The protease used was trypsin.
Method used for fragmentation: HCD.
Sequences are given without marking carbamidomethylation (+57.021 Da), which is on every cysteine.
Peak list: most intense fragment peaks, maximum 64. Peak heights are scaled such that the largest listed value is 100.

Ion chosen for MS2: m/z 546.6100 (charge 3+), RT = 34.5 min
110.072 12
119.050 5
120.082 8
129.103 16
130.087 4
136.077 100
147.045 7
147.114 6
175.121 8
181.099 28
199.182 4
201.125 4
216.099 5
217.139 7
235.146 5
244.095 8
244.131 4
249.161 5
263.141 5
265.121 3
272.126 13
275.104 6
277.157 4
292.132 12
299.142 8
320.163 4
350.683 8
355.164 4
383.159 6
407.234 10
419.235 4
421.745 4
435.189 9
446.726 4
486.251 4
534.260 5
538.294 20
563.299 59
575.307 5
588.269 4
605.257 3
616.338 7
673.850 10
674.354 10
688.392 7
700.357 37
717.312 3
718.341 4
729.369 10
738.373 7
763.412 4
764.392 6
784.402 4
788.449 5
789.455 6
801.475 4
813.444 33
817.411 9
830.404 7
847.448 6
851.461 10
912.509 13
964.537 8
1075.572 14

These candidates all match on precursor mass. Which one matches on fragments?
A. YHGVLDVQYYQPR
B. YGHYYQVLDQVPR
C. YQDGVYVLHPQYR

Answer: C
Matched b and y fragment ions: 3 for A, 1 for B and 11 for C.

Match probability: 0.99
Peak labels: [(175.121, "y1"), (563.299, "y4"), (700.357, "y5"), (350.683, "y5 2+"), (813.444, "y6"), (912.509, "y7"), (1075.572, "y8"), (538.294, "y8 2+"), (616.338, "y10 2+"), (673.850, "y11 2+"), (292.132, "b2"), (729.369, "y12-NH3 2+"), (275.104, "b2-NH3"), (216.099, "int. QD-CO"), (235.146, "int. VY-CO"), (244.095, "int. QD"), (263.141, "int. VY"), (272.126, "int. DGV"), (320.163, "int. GVY"), (419.235, "int. GVYV"), (435.189, "int. DGVY"), (110.072, "imm H"), (136.077, "imm Y"), (674.354, "y11 2+ iso1")]